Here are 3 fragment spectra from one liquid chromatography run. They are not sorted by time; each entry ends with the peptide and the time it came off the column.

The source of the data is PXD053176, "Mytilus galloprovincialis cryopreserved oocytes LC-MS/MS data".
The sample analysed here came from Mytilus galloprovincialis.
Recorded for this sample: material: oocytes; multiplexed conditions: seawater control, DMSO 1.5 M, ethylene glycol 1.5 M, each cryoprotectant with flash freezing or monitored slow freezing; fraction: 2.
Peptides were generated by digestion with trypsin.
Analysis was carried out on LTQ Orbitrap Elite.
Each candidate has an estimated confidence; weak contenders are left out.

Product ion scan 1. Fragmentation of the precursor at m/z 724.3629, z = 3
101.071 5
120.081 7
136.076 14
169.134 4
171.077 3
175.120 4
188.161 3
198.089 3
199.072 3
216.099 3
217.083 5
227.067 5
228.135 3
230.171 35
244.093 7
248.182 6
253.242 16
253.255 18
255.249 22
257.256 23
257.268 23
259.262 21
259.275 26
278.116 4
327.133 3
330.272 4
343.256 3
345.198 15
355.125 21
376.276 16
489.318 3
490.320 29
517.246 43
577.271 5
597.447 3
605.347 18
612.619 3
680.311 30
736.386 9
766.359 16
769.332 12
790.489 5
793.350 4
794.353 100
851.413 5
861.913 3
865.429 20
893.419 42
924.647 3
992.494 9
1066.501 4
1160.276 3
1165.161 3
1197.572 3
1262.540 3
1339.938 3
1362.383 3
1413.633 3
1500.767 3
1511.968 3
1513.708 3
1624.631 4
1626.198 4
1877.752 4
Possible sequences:
- [+229.1629]-N[+0.9840]GDYNVVINTDMN[+0.9840]NK[+229.1629] (0.98)
Annotated peaks: 376.276 is y1, 490.320 is y2, 605.347 is y3, 736.386 is y4, 851.413 is y5, 1066.501 is y7, 345.198 is b1, 517.246 is b3, 680.311 is b4, 794.353 is b5, 893.419 is b6, 992.494 is b7, 766.359 is a5, 865.429 is a6, 198.089 is internal NT-H2O, 199.072 is internal TD-H2O, 216.099 is internal NT, 217.083 is internal TD, 228.135 is internal IN, 278.116 is internal YN, 136.076 is immonium Y, 230.171 is intact tag
Elution time: 125.0 minutes

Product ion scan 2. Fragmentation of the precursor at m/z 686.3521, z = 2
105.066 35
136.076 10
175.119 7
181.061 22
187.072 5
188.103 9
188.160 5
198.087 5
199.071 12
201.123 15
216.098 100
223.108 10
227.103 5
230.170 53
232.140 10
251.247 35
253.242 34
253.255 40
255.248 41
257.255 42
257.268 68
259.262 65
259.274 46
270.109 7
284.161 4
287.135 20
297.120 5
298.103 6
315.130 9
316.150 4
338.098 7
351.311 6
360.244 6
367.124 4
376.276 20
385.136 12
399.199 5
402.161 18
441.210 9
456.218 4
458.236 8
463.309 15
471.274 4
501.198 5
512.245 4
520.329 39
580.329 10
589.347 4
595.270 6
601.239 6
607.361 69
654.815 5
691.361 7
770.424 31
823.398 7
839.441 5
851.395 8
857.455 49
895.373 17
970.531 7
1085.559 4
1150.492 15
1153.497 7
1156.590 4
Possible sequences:
- SQADISYSGSK[+229.1629] (0.99)
Annotated peaks: 376.276 is y1, 463.309 is y2, 520.329 is y3, 607.361 is y4, 770.424 is y5, 857.455 is y6, 970.531 is y7, 1085.559 is y8, 216.098 is b2, 287.135 is b3, 402.161 is b4, 589.347 is y4-H2O, 839.441 is y6-H2O, 198.087 is b2-H2O, 199.071 is b2-NH3, 270.109 is b3-NH3, 385.136 is b4-NH3, 188.103 is a2, 315.130 is internal QAD, 316.150 is internal DIS, 136.076 is immonium Y, 230.170 is intact tag
Elution time: 65.2 minutes

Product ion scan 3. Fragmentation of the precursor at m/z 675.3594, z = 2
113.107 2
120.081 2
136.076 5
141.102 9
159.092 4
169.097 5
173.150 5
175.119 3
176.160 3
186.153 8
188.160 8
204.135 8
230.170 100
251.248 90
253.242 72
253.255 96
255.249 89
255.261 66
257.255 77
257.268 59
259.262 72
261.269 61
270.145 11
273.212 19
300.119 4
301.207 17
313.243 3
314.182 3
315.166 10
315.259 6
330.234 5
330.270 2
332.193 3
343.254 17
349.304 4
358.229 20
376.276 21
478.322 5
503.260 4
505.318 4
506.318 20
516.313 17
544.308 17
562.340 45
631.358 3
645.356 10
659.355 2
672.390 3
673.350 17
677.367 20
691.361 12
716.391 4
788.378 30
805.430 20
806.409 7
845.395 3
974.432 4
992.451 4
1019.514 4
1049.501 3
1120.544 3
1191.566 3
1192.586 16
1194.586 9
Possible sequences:
- [+229.1629]-AGWEN[+0.9840]GEK[+229.1629] (0.99)
Annotated peaks: 376.276 is y1, 505.318 is y2, 562.340 is y3, 677.367 is y4, 806.409 is y5, 1049.501 is y7, 301.207 is b1, 358.229 is b2, 544.308 is b3, 673.350 is b4, 788.378 is b5, 845.395 is b6, 974.432 is b7, 659.355 is y4-H2O, 273.212 is a1, 330.234 is a2, 516.313 is a3, 645.356 is a4, 159.092 is immonium W, 230.170 is intact tag
Elution time: 83.9 minutes